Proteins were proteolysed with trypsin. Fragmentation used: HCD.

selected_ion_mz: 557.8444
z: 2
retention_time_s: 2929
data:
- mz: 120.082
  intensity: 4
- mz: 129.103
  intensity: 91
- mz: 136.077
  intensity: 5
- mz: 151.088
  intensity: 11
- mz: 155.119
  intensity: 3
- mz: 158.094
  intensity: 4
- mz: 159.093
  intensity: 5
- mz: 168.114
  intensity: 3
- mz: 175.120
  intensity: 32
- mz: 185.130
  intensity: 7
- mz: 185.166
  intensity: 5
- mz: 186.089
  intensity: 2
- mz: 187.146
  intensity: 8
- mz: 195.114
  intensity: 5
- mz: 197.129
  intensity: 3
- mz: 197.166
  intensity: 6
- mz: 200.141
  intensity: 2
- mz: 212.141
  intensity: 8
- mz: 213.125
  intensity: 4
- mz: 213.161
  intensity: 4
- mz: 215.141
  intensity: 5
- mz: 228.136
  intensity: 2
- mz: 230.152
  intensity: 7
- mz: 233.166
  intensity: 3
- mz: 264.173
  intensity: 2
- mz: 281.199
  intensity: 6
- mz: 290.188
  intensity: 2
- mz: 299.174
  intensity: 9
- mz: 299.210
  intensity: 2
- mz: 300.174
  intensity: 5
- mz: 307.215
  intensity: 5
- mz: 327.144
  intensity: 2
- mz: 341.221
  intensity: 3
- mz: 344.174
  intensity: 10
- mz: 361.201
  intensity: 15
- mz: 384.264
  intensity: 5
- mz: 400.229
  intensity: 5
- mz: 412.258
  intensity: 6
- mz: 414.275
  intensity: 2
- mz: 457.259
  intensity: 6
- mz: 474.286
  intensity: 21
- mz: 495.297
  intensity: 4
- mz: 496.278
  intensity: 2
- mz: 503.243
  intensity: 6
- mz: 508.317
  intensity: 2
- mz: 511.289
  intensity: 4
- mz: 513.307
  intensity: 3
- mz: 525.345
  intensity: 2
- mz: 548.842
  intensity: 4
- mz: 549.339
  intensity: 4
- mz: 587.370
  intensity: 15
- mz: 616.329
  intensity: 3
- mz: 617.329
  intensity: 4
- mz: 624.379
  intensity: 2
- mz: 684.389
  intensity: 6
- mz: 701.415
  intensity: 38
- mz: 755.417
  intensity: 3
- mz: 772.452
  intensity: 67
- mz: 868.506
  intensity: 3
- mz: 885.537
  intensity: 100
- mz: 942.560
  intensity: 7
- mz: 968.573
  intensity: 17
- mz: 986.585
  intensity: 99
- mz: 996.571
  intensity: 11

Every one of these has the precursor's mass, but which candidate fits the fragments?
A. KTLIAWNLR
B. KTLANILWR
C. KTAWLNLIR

B, which is KTLANILWR.

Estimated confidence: very high
Peak identities:
175.120	y(1)
361.201	y(2)
474.286	y(3)
587.370	y(4)
701.415	y(5)
772.452	y(6)
885.537	y(7)
986.585	y(8)
230.152	b(2)
414.275	b(4)
158.094	y(1)-NH3
344.174	y(2)-NH3
457.259	y(3)-NH3
684.389	y(5)-NH3
868.506	y(7)-NH3
968.573	y(8)-H2O
212.141	b(2)-H2O
213.125	b(2)-NH3
511.289	b(5)-NH3
624.379	b(6)-NH3
548.842	parent-H2O^2
185.130	int. LA
186.089	int. AN
187.146	int. TL-CO
197.129	int. TL-H2O
200.141	int. NI-CO
215.141	int. TL
228.136	int. NI
299.174	int. LAN
300.174	int. LW
341.221	int. NIL
412.258	int. LANI
159.093	immonium W
549.339	parent-H2O^2 iso1